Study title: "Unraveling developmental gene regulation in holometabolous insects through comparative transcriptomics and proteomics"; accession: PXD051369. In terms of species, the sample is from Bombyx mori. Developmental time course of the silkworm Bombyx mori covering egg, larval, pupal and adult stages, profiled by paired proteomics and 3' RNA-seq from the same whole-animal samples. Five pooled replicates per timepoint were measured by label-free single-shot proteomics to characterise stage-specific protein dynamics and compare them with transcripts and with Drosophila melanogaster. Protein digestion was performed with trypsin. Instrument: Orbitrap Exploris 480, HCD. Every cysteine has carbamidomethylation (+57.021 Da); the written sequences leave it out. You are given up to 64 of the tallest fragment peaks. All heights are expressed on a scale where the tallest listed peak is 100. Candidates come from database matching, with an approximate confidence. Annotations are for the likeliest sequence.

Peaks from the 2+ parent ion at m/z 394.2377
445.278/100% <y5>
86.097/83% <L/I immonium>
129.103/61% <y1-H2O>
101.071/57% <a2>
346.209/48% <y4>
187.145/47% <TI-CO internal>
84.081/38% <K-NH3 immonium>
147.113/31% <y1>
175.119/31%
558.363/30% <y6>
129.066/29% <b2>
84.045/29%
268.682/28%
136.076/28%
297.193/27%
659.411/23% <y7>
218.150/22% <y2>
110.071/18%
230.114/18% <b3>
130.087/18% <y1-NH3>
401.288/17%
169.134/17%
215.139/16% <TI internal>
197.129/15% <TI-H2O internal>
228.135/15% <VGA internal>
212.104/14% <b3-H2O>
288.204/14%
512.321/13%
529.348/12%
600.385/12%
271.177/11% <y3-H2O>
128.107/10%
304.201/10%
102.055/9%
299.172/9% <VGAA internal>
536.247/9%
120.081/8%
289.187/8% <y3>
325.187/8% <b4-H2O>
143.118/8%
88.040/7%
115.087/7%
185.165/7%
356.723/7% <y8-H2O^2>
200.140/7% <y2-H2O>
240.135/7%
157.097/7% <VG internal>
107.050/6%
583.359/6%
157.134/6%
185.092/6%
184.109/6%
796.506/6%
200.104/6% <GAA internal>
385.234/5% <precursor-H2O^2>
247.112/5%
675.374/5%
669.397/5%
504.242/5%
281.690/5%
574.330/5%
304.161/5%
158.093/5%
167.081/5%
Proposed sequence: GATIVGAAK, probability 99%
Monoisotopic mass: 786.4600 Da
Intensity explained: 64%
Neutral mass: 786.461 Da
Order not fixed by the main ion series: G1-A2
Probable co-eluting peptide: EKKPVAQIIR, charge 3, m/z 394.58; its peaks: y1 175.119, y2 288.204, y3 401.288, y4 529.348, y5 600.385, y7 796.506